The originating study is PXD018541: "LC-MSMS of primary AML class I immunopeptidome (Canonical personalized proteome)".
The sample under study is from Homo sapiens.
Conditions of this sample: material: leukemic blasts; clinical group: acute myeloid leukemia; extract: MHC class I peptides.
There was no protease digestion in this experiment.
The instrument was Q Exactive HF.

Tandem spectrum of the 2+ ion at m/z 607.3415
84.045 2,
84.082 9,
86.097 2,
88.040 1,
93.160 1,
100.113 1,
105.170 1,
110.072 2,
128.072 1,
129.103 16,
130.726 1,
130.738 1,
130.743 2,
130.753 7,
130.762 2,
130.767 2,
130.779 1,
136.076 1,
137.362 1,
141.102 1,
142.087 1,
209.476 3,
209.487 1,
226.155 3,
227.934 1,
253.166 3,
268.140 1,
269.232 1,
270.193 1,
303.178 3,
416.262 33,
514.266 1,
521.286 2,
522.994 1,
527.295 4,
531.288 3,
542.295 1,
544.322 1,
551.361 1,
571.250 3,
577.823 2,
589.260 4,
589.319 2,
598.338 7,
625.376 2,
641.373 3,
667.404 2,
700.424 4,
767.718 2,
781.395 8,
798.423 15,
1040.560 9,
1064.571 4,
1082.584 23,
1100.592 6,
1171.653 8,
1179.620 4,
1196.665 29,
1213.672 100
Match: IRQERDQRL, probability 99%
PTMs: none; Formula: C49H88N20O16; Bonds covered: 6 of 8; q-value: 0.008; Source protein: DnaJ homolog subfamily C member 17 (DNAJC17, Q9NVM6); Position in protein: 150-158; Taxon: Homo sapiens; Order not shown by the fragments: Q3-E4, Q7-R8
Peak labels:
1213.672  p
416.262  y3
1082.584  b8
798.423  b6
781.395  b6-NH3
598.338  p-H2O^2
1100.592  y8
527.295  b4
1064.571  b8-H2O
531.288  y4
253.166  b2-NH3
84.045  Imm-E-H2O
86.097  Imm-L/I
514.266  y4-NH3
270.193  b2
88.040  Imm-D